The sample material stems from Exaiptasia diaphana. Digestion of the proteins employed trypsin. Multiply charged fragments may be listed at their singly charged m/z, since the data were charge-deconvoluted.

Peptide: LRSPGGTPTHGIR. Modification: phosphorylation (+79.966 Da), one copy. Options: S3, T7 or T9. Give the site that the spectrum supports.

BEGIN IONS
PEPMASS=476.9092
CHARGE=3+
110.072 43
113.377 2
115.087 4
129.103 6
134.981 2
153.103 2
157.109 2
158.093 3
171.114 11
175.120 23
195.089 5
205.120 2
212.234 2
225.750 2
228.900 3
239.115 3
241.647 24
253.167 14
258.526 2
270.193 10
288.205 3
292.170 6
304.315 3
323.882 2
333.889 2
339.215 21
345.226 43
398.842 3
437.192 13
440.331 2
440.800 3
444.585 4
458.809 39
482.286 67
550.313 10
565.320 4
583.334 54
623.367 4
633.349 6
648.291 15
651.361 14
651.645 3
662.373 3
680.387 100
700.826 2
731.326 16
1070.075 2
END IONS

The site of modification is S3; the peptide is LRS[Phospho]PGGTPTHGIR. The modification must be on S3, not on T7, to fit b3 at 437.192 and b6 at 648.291. Evidence: y5 at 583.334, b6 at 648.291 and y6 at 680.387. Fits S3. Does not fit T9.

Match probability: 99%
What each peak is:
ion	m/z
imm(H)	110.07
y1-H2O	157.11
y1-NH3	158.09
internal GI	171.11
y1	175.12
internal HG	195.09
internal TH	239.12
y4++	241.65
b2-NH3	253.17
b2	270.19
y2	288.21
y5++	292.17
b3-H3PO4	339.22
y3	345.23
b3	437.19
y4	482.29
b6-H3PO4	550.31
y5-H2O	565.32
y5	583.33
b6	648.29
b7-H3PO4	651.36
y6-H2O	662.37
y6	680.39
b7-H2O	731.33